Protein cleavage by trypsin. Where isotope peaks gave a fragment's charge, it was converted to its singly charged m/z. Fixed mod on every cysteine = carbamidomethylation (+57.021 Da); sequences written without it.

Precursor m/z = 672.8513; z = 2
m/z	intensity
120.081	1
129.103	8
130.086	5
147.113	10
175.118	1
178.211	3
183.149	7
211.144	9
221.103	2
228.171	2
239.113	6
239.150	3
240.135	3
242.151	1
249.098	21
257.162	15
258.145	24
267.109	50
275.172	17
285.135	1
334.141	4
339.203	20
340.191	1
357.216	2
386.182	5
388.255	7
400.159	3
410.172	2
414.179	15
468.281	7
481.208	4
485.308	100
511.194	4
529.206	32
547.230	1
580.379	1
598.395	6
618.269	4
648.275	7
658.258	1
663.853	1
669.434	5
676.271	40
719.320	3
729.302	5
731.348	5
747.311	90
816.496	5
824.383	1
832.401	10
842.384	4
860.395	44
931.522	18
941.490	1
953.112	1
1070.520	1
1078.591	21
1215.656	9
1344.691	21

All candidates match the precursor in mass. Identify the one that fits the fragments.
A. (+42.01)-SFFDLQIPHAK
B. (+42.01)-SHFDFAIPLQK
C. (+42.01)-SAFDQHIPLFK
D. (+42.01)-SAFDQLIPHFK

B: (+42.01)-SHFDFAIPLQK.

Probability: 99%
Annotation:
ion	m/z
y4	485.31
b6	747.31
b2	267.11
b7	860.40
b5	676.27
b4	529.21
y2-NH3	258.15
b2-H2O	249.10
p	1344.69
y9	1078.59
int. PLQ	339.20
y8	931.52
y2	275.17
b3	414.18
y2-H2O	257.16
a7	832.40
y1	147.11
y10	1215.66
int. IP	211.14
y1-H2O	129.10
y4-NH3	468.28
int. IP-CO	183.15
a5	648.28
y3	388.26
a2	239.11
y5	598.40
y1-NH3	130.09
b6-H2O	729.30
y7	816.50
y6	669.43
a3	386.18
b7-H2O	842.38
int. DFA	334.14
int. FDFA	481.21
b4-H2O	511.19
a6	719.32
int. HFD	400.16
int. FDF	410.17
int. LQ	242.15
int. HF	285.14
b5-H2O	658.26
immonium F	120.08
int. HFDF	547.23
b9	1070.52
p-H2O++	663.85